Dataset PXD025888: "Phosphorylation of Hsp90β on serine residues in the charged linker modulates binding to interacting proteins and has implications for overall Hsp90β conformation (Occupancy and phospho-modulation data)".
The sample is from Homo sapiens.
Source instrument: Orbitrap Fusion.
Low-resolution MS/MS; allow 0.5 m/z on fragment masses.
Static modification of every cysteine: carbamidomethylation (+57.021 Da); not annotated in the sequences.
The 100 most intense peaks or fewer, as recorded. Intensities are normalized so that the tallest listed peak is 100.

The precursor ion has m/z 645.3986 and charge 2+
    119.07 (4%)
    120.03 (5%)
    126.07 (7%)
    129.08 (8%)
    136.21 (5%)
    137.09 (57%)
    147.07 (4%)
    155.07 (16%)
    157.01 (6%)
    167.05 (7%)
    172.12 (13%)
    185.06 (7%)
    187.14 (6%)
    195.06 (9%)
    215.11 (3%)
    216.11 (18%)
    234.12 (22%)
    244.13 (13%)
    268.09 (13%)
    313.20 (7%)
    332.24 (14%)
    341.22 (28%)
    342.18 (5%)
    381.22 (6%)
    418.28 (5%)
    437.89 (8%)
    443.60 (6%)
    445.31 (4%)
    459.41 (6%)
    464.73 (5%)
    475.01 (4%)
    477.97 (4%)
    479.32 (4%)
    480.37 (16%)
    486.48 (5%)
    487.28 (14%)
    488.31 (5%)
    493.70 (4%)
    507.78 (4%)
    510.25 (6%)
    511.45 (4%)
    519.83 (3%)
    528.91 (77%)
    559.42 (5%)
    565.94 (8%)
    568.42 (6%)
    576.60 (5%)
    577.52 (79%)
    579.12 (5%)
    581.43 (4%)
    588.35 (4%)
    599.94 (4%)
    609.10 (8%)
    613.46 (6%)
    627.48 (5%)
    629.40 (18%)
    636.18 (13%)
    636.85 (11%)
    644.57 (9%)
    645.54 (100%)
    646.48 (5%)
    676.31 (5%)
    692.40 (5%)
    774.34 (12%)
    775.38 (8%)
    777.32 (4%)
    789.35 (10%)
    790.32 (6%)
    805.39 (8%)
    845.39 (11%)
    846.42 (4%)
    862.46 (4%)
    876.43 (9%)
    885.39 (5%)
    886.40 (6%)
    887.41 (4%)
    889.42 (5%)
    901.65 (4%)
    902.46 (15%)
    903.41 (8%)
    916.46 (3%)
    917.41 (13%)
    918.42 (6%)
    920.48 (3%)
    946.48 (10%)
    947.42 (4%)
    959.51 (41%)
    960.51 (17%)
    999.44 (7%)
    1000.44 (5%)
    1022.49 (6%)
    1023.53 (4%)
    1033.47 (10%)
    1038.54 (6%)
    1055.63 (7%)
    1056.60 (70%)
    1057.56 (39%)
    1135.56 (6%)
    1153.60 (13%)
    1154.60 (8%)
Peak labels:
| m/z | ion |
|---|---|
| 155.07 | y1+ +K(+8) |
| 268.09 | y2+ +L |
| 381.22 | y3+ +L |
| 510.25 | y4+ +E |
| 862.46 | y7+ +SK(+8)E |
| 959.51 | y8+ +P |
| 480.37 | y8++ |
| 1056.60 | y9+ +P |
| 528.91 | y9++ |
| 1153.60 | y10+ +P |
| 577.52 | y10++ |
| 234.12 | b2+ +K(+8)P |
| 1022.49 | b9+ |
| 137.09 | y1-H2O+ |
| 845.39 | y7-NH3+ |
| 1038.54 | y9-H2O+ |
| 216.11 | b2-H2O+ |
| 313.20 | b3-H2O+ |
| 487.28 | a5+ |
| 636.18 | prec-H2O++ |
| 846.42 | y7-NH3+ 13C |
| 960.51 | y8+ 13C |
| 1023.53 | b9+ 13C |
| 1057.56 | y9+ 13C |
| 1154.60 | y10+ 13C |
Hits: {"K(+8)PPPSK(+8)EELLK(+8)": "99%"}
Mods: a heavy SILAC label on K1, a heavy SILAC label on K6 and a heavy SILAC label on K11 | Formula: C40[13C]18H100N8[15N]6O17 | Theoretical neutral mass: 1288.7817 Da | Precursor mass error: +0.7 ppm | Intensity explained: 48% | Cleavages seen: 8 of 10 | Protein: Eukaryotic translation initiation factor 4 gamma 2 (EIF4G2, P78344) | Position in protein: 536-546 | Measured neutral mass: 1288.783 Da | Stretches of unproven order: S5-E7